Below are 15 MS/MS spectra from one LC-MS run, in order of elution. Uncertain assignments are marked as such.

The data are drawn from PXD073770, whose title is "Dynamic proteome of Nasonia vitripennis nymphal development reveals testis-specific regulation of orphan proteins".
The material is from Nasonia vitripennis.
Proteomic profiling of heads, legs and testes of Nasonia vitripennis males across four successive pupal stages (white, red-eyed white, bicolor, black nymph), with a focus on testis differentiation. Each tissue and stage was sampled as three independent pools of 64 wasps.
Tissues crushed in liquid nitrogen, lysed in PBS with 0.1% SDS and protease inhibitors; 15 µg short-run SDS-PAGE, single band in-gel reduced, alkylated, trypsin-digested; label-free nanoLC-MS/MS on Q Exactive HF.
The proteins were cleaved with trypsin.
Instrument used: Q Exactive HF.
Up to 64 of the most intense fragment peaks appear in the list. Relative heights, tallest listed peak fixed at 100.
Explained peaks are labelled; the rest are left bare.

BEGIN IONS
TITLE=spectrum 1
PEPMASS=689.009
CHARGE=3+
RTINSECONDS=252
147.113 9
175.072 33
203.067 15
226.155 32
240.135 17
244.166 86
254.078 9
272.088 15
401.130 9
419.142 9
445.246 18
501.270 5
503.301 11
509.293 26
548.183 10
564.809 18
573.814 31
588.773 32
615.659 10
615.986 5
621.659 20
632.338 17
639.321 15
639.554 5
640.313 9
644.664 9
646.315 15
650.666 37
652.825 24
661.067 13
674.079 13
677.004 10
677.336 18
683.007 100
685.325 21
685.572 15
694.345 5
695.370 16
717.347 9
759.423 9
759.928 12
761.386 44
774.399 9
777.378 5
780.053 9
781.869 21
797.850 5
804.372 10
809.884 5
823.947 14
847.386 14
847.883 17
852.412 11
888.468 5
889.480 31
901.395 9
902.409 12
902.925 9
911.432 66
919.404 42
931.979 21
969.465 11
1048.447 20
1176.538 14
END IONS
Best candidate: not identified

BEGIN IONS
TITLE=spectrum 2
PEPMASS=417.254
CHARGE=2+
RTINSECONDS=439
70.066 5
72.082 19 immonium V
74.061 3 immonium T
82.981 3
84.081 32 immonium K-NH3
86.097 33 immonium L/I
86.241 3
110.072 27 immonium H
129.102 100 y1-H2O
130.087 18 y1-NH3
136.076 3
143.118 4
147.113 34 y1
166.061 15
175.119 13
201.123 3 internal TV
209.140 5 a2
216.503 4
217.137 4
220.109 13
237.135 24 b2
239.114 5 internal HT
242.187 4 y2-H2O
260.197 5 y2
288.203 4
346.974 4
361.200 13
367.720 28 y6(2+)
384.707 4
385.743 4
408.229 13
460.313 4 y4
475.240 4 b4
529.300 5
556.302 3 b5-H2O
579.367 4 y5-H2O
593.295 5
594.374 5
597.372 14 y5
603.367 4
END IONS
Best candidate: VHHTVLK, 98%
Explained intensity: 74%; Bonds covered: 6 of 6; Stretches of unproven order: none

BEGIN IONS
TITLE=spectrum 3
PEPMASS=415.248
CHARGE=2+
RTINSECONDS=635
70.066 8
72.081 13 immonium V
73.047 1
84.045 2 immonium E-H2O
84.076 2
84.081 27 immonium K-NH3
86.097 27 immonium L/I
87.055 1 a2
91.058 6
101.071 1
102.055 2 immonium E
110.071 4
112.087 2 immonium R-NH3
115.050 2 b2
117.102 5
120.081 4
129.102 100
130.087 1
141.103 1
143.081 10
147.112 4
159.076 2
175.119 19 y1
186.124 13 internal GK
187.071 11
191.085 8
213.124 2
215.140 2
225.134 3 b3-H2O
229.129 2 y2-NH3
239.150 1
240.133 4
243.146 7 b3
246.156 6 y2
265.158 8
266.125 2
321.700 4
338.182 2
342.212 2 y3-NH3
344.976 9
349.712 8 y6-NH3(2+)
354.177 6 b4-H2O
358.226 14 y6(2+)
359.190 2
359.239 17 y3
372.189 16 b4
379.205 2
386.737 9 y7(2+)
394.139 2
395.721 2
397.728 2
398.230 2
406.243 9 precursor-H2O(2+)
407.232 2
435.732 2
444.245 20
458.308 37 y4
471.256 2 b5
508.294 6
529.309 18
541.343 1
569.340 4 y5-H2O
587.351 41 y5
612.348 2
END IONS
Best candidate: GGKEVLAR, 98%
Explained intensity: 52%; Bonds covered: 7 of 7; Organism: Nasonia vitripennis; Stretches of unproven order: none

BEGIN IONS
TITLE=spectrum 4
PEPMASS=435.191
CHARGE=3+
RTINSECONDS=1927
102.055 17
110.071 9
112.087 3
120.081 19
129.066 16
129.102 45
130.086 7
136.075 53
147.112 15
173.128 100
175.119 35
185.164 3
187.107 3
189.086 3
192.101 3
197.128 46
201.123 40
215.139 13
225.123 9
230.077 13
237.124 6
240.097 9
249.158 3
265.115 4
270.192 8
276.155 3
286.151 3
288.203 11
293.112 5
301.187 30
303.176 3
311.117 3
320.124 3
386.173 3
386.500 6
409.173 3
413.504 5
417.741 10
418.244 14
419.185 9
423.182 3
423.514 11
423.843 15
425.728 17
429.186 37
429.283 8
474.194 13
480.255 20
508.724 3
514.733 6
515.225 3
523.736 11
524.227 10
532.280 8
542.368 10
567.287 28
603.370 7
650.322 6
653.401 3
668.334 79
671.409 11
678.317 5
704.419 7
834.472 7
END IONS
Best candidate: no peptide assigned
Several fragments fit a peptide of similar m/z: ELDNYEIKPGK (3+), giving y1 147.112, y3 301.187, y4 429.283, y5 542.368, y6 671.409, y7 834.472

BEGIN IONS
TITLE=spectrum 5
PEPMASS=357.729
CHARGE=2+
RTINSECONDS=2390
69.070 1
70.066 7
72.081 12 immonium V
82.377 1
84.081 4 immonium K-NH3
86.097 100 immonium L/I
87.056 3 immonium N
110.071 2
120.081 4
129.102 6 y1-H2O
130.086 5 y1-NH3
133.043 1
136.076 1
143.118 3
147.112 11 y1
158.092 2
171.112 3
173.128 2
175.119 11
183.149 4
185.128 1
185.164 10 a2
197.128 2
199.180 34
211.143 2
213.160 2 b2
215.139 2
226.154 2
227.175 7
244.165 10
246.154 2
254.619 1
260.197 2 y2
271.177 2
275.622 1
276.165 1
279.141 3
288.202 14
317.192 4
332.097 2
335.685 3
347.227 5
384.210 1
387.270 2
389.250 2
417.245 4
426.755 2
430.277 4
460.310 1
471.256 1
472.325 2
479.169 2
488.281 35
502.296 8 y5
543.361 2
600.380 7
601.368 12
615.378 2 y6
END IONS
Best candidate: VINGALK, 45%

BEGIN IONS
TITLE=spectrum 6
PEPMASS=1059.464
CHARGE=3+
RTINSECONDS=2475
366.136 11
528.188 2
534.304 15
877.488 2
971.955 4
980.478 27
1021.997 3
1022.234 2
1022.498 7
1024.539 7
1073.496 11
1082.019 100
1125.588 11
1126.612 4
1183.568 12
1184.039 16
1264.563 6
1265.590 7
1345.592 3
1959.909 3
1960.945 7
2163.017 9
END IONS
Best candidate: unidentified

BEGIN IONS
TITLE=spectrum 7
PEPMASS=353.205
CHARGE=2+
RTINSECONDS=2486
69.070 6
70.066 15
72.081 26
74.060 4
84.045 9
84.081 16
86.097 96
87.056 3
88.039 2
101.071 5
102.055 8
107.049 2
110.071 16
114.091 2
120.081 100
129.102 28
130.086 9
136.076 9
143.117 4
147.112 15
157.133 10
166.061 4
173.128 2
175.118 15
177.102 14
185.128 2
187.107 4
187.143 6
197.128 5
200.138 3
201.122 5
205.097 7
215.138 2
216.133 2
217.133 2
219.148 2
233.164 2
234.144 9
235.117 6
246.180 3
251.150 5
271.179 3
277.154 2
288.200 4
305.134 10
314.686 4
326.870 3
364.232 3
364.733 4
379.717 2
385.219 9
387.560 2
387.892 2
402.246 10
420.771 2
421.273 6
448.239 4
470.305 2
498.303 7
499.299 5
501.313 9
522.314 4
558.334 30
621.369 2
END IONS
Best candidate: no reliable match

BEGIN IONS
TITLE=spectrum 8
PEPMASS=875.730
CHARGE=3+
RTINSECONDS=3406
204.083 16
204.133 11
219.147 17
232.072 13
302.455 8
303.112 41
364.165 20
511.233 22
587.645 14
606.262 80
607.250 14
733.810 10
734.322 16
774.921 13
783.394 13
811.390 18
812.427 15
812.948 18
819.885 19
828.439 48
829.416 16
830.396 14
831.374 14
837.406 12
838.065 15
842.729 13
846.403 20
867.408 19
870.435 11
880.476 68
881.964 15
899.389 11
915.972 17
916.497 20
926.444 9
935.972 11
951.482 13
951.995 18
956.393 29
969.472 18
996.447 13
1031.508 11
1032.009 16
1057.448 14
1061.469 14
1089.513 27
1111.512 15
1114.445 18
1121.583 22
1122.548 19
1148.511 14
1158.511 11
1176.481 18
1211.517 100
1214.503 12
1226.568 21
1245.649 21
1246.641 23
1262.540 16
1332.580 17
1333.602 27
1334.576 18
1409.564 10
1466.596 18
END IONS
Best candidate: no peptide assigned

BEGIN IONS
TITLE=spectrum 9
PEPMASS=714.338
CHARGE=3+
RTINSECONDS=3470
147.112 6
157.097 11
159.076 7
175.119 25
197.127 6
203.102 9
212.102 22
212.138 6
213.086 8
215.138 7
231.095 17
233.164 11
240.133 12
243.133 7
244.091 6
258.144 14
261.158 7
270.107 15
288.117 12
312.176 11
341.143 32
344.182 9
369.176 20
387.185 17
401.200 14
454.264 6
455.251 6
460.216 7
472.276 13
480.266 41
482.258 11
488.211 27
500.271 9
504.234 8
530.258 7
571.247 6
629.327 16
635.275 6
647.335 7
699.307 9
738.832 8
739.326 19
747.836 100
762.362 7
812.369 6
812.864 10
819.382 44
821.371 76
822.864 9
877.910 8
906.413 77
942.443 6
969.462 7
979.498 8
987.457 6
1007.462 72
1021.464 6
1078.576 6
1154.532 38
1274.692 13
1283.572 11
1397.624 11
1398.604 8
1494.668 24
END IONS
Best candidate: no peptide assigned

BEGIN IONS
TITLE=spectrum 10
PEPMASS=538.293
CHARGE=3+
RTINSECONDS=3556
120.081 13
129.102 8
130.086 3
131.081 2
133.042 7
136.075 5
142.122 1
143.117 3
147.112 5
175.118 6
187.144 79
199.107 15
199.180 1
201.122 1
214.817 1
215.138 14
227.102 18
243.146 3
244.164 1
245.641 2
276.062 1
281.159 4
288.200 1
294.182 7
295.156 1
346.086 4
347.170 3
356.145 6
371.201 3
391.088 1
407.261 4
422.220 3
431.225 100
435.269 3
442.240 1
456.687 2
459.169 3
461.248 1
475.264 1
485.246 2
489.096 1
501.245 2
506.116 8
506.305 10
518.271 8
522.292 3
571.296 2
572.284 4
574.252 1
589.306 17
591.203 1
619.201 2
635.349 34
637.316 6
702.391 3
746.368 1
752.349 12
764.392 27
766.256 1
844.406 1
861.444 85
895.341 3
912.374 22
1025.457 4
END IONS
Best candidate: unknown
Several fragments fit a peptide of similar m/z: NKQFAIC(cam)DDDLFK (3+), giving y1 147.112, b2 243.146, y2 294.182, b3 371.201, b4 518.271, y4 522.292, b5 589.306, y5 637.316, b6 702.391, y6 752.349, y7 912.374, y8 1025.457

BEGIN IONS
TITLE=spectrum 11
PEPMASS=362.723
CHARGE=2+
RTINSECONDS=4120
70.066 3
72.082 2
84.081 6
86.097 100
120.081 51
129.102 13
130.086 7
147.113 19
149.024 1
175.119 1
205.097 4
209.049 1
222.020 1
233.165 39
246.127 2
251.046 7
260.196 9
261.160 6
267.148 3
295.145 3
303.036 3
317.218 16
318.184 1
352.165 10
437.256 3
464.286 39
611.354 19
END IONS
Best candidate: not identified

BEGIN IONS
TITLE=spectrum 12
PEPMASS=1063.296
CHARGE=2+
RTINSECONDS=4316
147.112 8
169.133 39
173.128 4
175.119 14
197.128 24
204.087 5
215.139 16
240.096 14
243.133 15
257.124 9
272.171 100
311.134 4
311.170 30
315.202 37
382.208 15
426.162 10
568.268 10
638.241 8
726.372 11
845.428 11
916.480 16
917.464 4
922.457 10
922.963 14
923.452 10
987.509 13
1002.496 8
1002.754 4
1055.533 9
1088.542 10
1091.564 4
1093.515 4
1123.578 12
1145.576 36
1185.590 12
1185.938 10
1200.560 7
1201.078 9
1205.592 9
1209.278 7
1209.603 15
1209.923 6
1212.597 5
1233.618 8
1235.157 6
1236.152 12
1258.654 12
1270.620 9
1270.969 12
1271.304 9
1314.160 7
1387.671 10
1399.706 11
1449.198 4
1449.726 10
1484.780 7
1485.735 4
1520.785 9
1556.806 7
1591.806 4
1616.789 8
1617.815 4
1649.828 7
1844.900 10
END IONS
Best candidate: no peptide assigned

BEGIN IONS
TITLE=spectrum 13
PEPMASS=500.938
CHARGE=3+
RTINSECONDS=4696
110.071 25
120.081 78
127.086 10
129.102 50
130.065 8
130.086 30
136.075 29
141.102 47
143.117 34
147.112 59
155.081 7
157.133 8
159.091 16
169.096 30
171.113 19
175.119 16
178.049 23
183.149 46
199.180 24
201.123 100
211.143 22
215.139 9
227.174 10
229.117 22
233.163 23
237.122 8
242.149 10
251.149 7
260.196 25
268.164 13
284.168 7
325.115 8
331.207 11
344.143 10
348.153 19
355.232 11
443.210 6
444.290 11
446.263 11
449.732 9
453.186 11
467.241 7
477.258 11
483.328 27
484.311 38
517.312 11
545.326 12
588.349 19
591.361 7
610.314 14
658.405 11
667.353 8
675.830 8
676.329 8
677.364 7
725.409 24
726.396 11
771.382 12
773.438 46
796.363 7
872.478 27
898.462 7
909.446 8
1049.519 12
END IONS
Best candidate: unknown

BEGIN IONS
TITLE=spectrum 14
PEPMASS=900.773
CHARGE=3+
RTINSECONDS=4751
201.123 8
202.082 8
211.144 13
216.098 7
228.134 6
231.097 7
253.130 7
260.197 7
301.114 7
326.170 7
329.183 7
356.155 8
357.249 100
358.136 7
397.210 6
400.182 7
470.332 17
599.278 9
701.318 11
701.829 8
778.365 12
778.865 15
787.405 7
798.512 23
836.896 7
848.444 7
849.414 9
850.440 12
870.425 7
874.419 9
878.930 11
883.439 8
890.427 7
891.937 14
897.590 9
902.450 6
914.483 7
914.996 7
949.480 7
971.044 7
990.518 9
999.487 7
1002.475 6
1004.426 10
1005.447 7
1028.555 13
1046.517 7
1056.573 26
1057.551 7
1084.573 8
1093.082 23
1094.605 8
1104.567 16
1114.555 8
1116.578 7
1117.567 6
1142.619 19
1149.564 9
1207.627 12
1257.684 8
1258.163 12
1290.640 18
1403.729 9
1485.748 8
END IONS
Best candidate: unknown

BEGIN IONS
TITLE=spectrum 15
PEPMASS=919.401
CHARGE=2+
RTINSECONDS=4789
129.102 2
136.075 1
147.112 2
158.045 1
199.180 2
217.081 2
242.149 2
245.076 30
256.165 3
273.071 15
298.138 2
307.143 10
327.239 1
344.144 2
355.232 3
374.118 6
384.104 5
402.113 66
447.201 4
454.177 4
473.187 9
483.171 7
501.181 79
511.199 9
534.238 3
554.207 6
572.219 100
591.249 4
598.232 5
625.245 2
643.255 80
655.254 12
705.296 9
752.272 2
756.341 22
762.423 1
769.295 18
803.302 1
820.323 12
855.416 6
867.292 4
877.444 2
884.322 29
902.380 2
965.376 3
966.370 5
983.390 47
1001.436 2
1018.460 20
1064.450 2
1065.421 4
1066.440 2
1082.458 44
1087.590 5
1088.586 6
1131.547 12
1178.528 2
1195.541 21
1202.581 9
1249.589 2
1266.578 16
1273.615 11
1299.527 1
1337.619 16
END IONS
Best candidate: none found